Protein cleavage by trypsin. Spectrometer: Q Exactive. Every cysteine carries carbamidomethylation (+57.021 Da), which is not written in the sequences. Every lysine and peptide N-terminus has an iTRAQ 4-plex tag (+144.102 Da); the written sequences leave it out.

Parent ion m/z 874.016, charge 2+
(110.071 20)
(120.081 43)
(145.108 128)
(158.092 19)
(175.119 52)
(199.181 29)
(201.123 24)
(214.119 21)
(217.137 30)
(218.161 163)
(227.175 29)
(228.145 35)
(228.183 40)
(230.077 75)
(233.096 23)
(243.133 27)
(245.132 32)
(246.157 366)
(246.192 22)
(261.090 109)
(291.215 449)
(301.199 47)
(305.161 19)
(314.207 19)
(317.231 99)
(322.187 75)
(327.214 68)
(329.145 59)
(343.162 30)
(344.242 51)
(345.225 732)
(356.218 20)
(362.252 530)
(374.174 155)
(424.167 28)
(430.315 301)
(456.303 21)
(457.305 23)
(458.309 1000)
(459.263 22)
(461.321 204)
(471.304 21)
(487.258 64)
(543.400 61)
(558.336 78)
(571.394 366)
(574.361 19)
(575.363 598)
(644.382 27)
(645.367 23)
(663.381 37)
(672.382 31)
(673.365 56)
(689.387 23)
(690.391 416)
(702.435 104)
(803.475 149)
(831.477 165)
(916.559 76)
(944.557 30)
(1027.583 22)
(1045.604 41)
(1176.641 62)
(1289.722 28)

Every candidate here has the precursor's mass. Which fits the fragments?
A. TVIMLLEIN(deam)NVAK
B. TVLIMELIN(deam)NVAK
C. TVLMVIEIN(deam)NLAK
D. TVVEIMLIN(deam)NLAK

Candidate B. Tally of matched b and y ions: 14 for A, 18 for B, 7 for C and 4 for D.

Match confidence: firm, 99%
Peak labels:
intact tag	145.108
internal-LI-CO	199.181
internal-NV	214.119
internal-IM-CO	217.137
a1	218.161
internal-LI	227.175
internal-N(deam)N	230.077
internal-ME-CO	233.096
internal-EL	243.133
internal-IM	245.132
b1	246.157
internal-ME	261.090
y1	291.215
a2	317.231
b2-H2O	327.214
internal-N(deam)NV	329.145
internal-IN(deam)N	343.162
y2-H2O	344.242
b2	345.225
internal-ELI	356.218
y2	362.252
internal-IME	374.174
a3	430.315
b3	458.309
y3	461.321
internal-LIME	487.258
a4	543.400
y4-NH3	558.336
b4	571.394
y4	575.363
y10^2	645.367
y5-NH3	673.365
y5	690.391
b5	702.435
y6	803.475
b6	831.477
y7	916.559
b7	944.557
y8-H2O	1027.583
y8	1045.604
y9	1176.641
y10	1289.722